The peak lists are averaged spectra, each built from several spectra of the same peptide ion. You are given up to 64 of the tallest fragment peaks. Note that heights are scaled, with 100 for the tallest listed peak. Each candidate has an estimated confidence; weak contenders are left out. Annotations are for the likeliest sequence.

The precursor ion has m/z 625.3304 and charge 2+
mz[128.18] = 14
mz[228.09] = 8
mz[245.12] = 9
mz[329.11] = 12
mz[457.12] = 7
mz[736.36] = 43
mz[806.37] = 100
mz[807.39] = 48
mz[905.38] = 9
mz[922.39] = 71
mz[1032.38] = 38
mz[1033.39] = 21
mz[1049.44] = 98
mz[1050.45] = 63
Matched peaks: 806.37: y7, 1049.44: y9 +QD, 329.11: b3 +SIQ, 807.39: y7 iso1, 1050.45: y9 iso1
Proposed sequence: SIQDAYVNAIR
Confidence: fairly high
Close rivals: none
Formula: C54H88N16O18
Calculated monoisotopic mass: 1248.6463 Da
Cleavages seen: 3 of 10
Protein: Phospholipase D alpha 1 (PLD1, Q43270)
Species: Zea mays

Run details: Species: Zea mays. Fragmentation was carried out by HCD. The fragment scans are low resolution (about ±0.5 m/z).